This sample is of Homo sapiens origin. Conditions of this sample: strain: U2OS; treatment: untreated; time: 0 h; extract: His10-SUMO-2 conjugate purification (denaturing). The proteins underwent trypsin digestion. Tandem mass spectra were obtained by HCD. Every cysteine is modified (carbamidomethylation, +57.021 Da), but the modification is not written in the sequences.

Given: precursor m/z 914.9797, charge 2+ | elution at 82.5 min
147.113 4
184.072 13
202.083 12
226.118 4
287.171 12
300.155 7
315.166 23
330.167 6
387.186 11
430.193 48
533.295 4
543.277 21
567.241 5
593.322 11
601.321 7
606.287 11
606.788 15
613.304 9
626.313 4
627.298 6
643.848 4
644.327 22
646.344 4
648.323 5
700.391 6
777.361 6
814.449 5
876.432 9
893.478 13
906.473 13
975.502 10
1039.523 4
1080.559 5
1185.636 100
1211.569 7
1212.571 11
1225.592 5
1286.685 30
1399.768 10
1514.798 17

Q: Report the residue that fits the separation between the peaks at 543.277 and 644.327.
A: Measured gap 101.050 versus residue mass 101.048: a match to threonine (T).

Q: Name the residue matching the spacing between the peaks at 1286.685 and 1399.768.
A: A gap of 113.083 fits leucine or isoleucine (L/I), residue mass 113.084.

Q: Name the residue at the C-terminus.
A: Lysine, written K.

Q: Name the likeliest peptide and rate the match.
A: (carb)-SAIDLTPIVVEDKEEK, probability 0.99

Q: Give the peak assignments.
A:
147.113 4 y1
184.072 13 b2-H2O
202.083 12 b2
226.118 4 unknown
287.171 12 a3
300.155 7 internal AID
315.166 23 b3
330.167 6 internal DLT
387.186 11 y3-H2O
430.193 48 b4
533.295 4 y4
543.277 21 b5
567.241 5 unknown
593.322 11 y10++
601.321 7 unknown
606.287 11 unknown
606.788 15 unknown
613.304 9 unknown
626.313 4 b6-H2O
627.298 6 unknown
643.848 4 y11++
644.327 22 b6
646.344 4 unknown
648.323 5 y5
700.391 6 y12++
777.361 6 y6
814.449 5 y14++
876.432 9 y7
893.478 13 unknown
906.473 13 prec-NH3++
975.502 10 y8
1039.523 4 unknown
1080.559 5 unknown
1185.636 100 y10
1211.569 7 unknown
1212.571 11 unknown
1225.592 5 unknown
1286.685 30 y11
1399.768 10 y12
1514.798 17 y13